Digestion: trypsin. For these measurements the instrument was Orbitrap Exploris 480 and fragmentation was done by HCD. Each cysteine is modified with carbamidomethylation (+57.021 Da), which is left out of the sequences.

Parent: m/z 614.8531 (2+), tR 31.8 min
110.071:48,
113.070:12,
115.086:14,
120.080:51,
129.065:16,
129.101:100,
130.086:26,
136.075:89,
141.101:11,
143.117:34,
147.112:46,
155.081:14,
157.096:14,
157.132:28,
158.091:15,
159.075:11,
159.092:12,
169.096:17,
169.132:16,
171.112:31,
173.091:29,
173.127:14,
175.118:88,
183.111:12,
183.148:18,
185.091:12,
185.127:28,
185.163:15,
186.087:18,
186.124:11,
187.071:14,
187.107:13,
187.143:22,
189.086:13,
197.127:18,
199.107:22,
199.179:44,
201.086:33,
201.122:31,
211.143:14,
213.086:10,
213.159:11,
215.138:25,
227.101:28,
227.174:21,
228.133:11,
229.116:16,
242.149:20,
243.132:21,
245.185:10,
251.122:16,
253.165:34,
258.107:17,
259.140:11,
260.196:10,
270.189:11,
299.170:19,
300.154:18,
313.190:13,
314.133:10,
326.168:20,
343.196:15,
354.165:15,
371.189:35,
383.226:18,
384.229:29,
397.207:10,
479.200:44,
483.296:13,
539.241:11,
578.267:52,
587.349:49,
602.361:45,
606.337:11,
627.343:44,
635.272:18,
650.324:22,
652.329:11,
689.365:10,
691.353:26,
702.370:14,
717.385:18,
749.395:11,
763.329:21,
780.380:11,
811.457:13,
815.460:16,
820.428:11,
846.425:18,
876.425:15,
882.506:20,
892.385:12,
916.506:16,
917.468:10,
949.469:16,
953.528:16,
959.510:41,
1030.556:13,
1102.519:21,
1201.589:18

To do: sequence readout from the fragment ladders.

Neutral mass 1227.692 Da (precursor m/z 614.8531, 2+).

y ladder as read from the C-terminus, with water plus a proton (19.018) as the base:
y1 175.118: +156.100 = R
y 602.361: +427.243 = a stretch of undetermined residues
y 717.385: +115.024 = D
y 846.425: +129.040 = E
y 959.510: +113.085 = L/I
Final y -> MH+: 269.19 = a gap (could be L/I + R, in either order)

b ions: N-terminus first, starting mass one proton (1.007):
b2 270.189: +269.182 = a gap (could be L/I + R, in either order)
b 627.343: +357.154 = a stretch of undetermined residues
b 811.457: +184.114 = a gap (could be A + L/I, in either order)
b 882.506: +71.049 = A
b 953.528: +71.022 = A
The whole peptide (MH+ - H2O) lies 257.16 above the last b ion, matching a gap (could be R + T, in either order)

From b 953.528, y 175.118 and the neutral mass: 101.06 = T

Result: <gap 269.182>LED<gap 184.114>AATR, incomplete where a mass is shown. Mass does not tell L from I, so L stands for either.

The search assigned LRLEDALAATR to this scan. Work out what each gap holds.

Gap 269.182 -> LR (269.185)
Gap 184.114 -> AL (184.121)
The peptide's calculated mass is 1227.694 Da.

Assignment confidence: confident
Peak identities: {"175.118": "y1", "602.361": "y6", "627.343": "b5", "959.510": "y9", "253.165": "b2-NH3", "882.506": "b8", "846.425": "y8", "717.385": "y7", "953.528": "b9", "158.091": "y1-NH3", "811.457": "b7", "270.189": "b2", "606.337": "precursor-NH3++", "259.140": "y2-NH3"}